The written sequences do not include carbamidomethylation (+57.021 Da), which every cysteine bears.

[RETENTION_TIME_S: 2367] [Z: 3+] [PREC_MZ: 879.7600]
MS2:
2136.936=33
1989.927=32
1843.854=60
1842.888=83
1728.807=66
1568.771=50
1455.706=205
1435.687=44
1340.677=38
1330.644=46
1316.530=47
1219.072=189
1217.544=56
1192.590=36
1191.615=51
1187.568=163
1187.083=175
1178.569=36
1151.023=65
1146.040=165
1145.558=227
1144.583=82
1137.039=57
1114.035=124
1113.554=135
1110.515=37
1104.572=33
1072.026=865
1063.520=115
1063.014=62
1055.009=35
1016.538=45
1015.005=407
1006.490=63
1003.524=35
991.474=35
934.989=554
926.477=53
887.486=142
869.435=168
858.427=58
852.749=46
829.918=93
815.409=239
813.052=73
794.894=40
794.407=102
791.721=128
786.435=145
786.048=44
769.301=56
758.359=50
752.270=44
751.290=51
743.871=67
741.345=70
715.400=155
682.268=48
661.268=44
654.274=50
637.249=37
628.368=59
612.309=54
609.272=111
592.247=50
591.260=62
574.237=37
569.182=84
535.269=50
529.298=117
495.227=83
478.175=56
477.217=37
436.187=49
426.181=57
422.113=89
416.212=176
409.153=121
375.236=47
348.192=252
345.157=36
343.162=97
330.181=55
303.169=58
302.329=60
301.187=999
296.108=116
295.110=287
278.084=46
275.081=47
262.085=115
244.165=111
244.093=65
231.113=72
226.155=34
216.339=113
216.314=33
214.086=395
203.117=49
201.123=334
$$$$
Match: SIFM(ox)NCLPATRGEEQTASVIDGPK, probability 98%
Modifications: oxidation on M4; Chemical formula: C111H181N31O39S2; Calculated mass: 2636.2574 Da; Neutral mass: 2636.258 Da; Residues whose order the peaks leave open: S1-I2, L7-P8, G12-E13, E14-Q15, P23-K24
Ions assigned:
ion	m/z
y3	301.187
y20^2	1072.026
y18^2	934.989
y19^2	1015.005
b2	201.123
internal FM(ox)	295.110
b3	348.192
y21^2	1145.558
y22^2	1219.072
y4	416.212
y22-CH4SO^2	1187.083
y17-H2O^2	869.435
y7	715.400
y8	786.435
y9	887.486
internal FM(ox)N	409.153
y5	529.298
internal M(ox)N	262.085
y20-NH3^2	1063.520
b5	609.272
y2	244.165
y15^2	794.407
y16^2	829.918
internal M(ox)NC	422.113
internal FM(ox)NC	569.182
b4	495.227
y11	1144.583
y22^3	813.052
y14^2	743.871
y19-NH3^2	1006.490
b5-H2O	591.260
y20-H2O^2	1063.014
y6	628.368
p-CH4SO^3	858.427
y21-NH3^2	1137.039
b6	769.301
b3-H2O	330.181
internal PATRGE	612.309
y18-NH3^2	926.477
b6-H2O	751.290
b5-NH3	592.247
internal NC	275.081
y13	1330.644
b6-NH3	752.270
b4-H2O	477.217
y2-H2O	226.155

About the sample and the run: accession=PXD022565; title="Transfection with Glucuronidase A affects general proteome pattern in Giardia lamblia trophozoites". Source species: Giardia duodenalis assemblage B. Experimental condition: strain: WBC6; material: trophozoites; genotype: wild type (untransfected); medium: modified TYI-S-33. Digestion: trypsin. Acquisition: HCD on Q Exactive HF.